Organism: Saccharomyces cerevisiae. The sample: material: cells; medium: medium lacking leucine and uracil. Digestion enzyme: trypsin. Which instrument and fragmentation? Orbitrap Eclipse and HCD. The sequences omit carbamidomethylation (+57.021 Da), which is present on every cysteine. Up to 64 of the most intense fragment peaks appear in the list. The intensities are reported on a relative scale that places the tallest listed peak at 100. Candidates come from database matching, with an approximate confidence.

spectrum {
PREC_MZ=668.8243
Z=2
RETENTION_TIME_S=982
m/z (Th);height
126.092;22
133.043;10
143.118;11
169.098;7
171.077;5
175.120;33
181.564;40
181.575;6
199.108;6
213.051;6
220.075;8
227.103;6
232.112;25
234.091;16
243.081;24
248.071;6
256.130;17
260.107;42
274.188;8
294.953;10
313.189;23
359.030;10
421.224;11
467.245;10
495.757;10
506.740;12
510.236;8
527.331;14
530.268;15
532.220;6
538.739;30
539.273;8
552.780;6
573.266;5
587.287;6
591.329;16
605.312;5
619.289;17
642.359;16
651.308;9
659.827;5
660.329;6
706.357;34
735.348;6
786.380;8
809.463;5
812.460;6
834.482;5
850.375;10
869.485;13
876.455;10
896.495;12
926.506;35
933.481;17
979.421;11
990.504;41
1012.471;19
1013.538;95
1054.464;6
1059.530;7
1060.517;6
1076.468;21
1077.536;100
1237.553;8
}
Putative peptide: VCSGGK[Acetyl]DK[Acetyl]M[Oxidation]VR 85%
Calculated monoisotopic mass: 1335.6275 Da; Error: +4.9 ppm; Intensity explained: 63%; Bonds covered: 10 of 10; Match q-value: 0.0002; Protein: Ribosome assembly protein 4 (RSA4, P25382)
Ions assigned: 126.092 = K(ac)-NH3 immonium; 133.043 = C(cam) immonium; 143.118 = K(ac) immonium; 175.120 = y1; 220.075 = internal CS-CO; 232.112 = a2; 248.071 = internal CS; 260.107 = b2; 274.188 = y2; 421.224 = y3; 467.245 = y7^2; 495.757 = y8^2; 527.331 = y4-CH4SO; 530.268 = y9-H2O^2; 539.273 = y9^2; 587.287 = y10-CH4SO^2; 591.329 = y4; 619.289 = y10^2; 642.359 = y5-CH4SO; 706.357 = y5; 812.460 = y6-CH4SO; 869.485 = y7-CH4SO; 876.455 = y6; 926.506 = y8-CH4SO; 933.481 = y7; 990.504 = y8; 1013.538 = y9-CH4SO; 1059.530 = y9-H2O; 1060.517 = y9-NH3; 1077.536 = y9